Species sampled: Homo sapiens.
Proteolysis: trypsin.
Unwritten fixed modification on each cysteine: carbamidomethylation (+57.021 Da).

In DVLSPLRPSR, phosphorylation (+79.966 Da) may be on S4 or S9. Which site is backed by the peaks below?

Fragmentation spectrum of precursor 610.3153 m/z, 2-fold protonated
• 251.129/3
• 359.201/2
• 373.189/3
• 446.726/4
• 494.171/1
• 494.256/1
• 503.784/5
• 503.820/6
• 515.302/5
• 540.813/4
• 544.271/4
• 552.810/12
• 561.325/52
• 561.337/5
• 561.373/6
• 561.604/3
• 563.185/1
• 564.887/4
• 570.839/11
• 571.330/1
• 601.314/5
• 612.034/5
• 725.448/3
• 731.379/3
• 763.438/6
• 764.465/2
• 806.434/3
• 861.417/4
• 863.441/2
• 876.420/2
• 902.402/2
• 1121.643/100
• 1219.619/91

There is a fit between y4 at 515.302, y6 at 725.448 and b7 at 861.417 and S4, and none between y4 at 515.302, y6 at 725.448 and b7 at 861.417 and S9. Site: S4. Peptide: DVLS(+79.97)PLRPSR.

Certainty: 99%
Annotation: 359.201 -> y3, 446.726 -> y7²⁺, 494.256 -> b5-H3PO4, 503.820 -> y9-H3PO4²⁺, 515.302 -> y4, 552.810 -> y9²⁺, 561.325 -> prec-H3PO4²⁺, 601.314 -> prec-H2O²⁺, 725.448 -> y6, 763.438 -> b7-H3PO4, 861.417 -> b7, 1219.619 -> prec